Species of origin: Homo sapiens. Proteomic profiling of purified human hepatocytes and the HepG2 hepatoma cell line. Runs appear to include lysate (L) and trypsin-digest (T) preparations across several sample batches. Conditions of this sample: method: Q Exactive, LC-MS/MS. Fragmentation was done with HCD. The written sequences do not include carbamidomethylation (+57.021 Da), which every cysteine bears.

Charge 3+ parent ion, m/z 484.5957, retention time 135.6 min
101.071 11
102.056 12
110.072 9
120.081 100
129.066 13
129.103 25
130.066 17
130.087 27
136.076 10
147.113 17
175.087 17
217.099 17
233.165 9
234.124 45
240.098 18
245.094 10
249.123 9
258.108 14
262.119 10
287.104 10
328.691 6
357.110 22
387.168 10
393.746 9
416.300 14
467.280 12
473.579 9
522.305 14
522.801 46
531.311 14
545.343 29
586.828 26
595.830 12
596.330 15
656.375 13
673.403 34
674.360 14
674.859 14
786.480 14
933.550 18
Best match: NFEQFLQERIK
Conf.: 99%
PTMs: none | Precursor mass error: +5.8 ppm | Matched intensity: 76% | Bond coverage: 8 of 10 | Protein's organism: Homo sapiens | Observed mass: 1450.765 Da | Residues whose order the peaks leave open: N1-F2, R9-I10
Annotation: {"101.071": "imm. Q", "102.056": "imm. E", "120.081": "imm. F", "129.103": "y1-H2O", "130.087": "y1-NH3", "147.113": "y1", "234.124": "a2", "240.098": "internal EQ-H2O", "245.094": "b2-NH3", "258.108": "internal EQ", "262.119": "b2", "328.691": "y5-NH3++", "393.746": "y6++", "416.300": "y3", "467.280": "y7++", "522.305": "y8-H2O++", "522.801": "y8-NH3++", "531.311": "y8++", "545.343": "y4", "586.828": "y9-H2O++", "595.830": "y9++", "596.330": "y9++ 13C", "656.375": "y5-NH3", "673.403": "y5", "786.480": "y6", "933.550": "y7"}